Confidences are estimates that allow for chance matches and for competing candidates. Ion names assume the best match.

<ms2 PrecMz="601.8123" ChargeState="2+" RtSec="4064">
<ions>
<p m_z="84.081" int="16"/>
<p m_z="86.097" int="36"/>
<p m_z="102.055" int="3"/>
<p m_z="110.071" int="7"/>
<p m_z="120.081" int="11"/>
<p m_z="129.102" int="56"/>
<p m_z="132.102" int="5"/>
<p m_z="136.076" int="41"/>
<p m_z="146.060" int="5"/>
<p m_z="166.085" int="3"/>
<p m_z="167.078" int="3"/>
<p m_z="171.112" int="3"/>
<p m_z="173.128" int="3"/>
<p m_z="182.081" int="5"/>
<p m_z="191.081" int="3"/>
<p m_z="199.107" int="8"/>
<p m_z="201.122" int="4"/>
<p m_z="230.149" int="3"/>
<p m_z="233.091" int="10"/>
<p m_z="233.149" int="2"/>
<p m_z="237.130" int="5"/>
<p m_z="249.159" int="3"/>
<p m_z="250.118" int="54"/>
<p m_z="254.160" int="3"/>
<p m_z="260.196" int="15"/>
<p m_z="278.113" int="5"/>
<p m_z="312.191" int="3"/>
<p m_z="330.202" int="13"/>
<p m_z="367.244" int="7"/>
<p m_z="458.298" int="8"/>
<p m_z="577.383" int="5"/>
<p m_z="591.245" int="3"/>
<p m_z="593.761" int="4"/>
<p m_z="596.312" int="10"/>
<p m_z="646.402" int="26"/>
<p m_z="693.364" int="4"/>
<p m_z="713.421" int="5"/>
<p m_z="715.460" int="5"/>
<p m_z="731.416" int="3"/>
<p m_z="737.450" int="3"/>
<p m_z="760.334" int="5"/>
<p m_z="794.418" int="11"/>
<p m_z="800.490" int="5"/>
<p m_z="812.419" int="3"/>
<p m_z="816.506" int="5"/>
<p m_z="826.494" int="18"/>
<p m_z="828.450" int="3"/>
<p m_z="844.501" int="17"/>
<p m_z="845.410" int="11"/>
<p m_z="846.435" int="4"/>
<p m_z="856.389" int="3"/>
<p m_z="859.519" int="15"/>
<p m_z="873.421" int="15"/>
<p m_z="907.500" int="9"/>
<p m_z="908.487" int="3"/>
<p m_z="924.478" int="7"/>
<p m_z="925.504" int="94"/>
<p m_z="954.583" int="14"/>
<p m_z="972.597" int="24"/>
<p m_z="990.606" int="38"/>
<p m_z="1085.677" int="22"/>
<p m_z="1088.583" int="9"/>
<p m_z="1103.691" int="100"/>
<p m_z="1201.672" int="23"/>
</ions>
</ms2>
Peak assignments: 132.10 [y1]; 233.15 [y2]; 330.20 [y3]; 713.42 [y6]; 828.45 [y7]; 925.50 [y8]; 1088.58 [y9]; 278.11 [b2]; 760.33 [b6]; 873.42 [b7]; 312.19 [y3-H2O]; 907.50 [y8-H2O]; 908.49 [y8-NH3]; 856.39 [b7-NH3]; 250.12 [a2]; 596.31 [int(PDRNL)]; 693.36 [int(PDRNLP)]; 86.10 [L/I immonium]; 136.08 [Y immonium]
Sequence: NYPDRNLPTI
Estimated confidence: 99%
Alternative assignments: n/a
Mods: none; Elemental formula: C53H83N15O17; Theoretical neutral mass: 1201.6091 Da; Mass error: +0.8 ppm; Explained intensity: 37%; Bond coverage: 8 of 9; Organism: Homo sapiens; Precursor neutral mass: 1201.610 Da; Residues the ladder does not order: R5-N6

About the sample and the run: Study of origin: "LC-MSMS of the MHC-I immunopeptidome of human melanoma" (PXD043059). The biological source of the sample is Homo sapiens. Experimental condition: extract: MHC class I immunoprecipitated peptides. Digestion: none; peptides measured without protease treatment. Recorded on orbitrap.